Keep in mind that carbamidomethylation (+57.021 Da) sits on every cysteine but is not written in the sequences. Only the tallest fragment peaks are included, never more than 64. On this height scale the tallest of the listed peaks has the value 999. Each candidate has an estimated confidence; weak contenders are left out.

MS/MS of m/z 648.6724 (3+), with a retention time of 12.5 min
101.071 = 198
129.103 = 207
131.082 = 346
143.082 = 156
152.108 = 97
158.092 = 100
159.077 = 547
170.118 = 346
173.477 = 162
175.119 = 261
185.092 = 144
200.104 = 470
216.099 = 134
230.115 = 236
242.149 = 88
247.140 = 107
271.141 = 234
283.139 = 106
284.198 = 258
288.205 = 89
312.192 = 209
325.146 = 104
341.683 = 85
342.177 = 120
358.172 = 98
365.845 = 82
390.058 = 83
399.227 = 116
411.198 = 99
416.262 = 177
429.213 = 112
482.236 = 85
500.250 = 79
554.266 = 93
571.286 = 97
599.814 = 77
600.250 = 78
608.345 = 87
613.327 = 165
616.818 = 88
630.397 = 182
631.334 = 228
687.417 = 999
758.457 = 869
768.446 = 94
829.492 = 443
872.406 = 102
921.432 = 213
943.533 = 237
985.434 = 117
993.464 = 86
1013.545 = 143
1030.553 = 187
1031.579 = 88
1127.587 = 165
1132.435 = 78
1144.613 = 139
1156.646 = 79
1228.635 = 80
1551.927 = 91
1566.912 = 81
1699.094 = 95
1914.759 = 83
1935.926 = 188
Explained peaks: 101.071 is imm Q, 131.082 is a2, 143.082 is internal AA, 158.092 is y1-NH3, 159.077 is b2, 175.119 is y1, 200.104 is internal AQ, 216.099 is internal TN, 230.115 is b3, 242.149 is internal QL, 271.141 is internal AAQ, 288.205 is y2, 342.177 is internal AAQA, 358.172 is b4, 411.198 is b5-H2O, 416.262 is y3, 429.213 is b5, 482.236 is b6-H2O, 500.250 is b6, 554.266 is b7-NH3, 571.286 is b7, 630.397 is y4, 687.417 is y5, 758.457 is y6, 829.492 is y7, 943.533 is y8, 1013.545 is y9-NH3, 1030.553 is y9, 1127.587 is y10-NH3, 1144.613 is y10, 1228.635 is y11-NH3
Candidate: SAAQAAAQTNSNAAGK(hib)QLR (confidence 0.90)
Elemental formula: C78H134N28O30
Error: +6.8 ppm
Backbone bonds with an ion: 16 of 18
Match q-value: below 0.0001
Source protein: SERPINE1 mRNA-binding protein 1 (Serbp1, Q9CY58)
Observed mass: 1942.995 Da
Order taken from the database: S1-A2, Q8-T9

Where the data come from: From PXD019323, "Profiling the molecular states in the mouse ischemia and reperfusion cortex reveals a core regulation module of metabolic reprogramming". Sample species: Mus musculus. Cleavage enzyme: trypsin. Spectra were acquired by HCD fragmentation; the instrument was Q Exactive Plus.